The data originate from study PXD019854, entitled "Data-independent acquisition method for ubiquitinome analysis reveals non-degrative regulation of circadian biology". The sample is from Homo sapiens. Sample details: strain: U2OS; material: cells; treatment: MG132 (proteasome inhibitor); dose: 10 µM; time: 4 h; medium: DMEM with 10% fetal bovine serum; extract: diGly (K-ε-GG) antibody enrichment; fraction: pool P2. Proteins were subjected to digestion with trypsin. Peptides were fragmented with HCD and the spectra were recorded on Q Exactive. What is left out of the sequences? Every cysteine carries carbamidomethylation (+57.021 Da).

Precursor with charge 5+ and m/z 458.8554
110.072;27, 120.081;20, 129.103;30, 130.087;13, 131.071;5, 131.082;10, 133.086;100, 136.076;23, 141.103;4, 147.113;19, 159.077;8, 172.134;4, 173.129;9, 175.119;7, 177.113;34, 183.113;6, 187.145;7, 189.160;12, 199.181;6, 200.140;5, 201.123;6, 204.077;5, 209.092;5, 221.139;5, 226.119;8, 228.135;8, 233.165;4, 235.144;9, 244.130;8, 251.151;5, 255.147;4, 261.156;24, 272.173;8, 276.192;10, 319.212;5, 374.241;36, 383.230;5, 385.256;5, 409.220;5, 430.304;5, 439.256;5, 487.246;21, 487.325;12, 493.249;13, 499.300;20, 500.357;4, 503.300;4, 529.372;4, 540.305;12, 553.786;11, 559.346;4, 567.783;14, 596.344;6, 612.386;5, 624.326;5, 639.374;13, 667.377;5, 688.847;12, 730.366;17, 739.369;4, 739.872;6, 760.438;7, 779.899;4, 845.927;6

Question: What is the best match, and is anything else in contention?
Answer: SALHHAVHSGHLETVNLLLNK
Estimated confidence: 99%
Not ruled out: none found

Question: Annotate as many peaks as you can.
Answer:
147.113,y1
261.156,y2
131.082,y2++
374.241,y3
487.325,y4
159.077,b2
409.220,b4
567.783,b11++
624.326,b12++
688.847,b13++
739.369,b14++
493.249,b14+++
845.927,b16++
129.103,y1-H2O
130.087,y1-NH3
244.130,y2-NH3
667.377,y12-NH3++
730.366,b14-H2O++
779.899,b15-H2O++
110.072,immonium H
739.872,b14++ isotope

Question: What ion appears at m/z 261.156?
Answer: That's y2 at m/z 261.156, in other words the last 2 residues (NK), charge 1+.

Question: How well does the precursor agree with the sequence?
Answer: Error in ppm: +2.8 (calculated m/z 458.8541).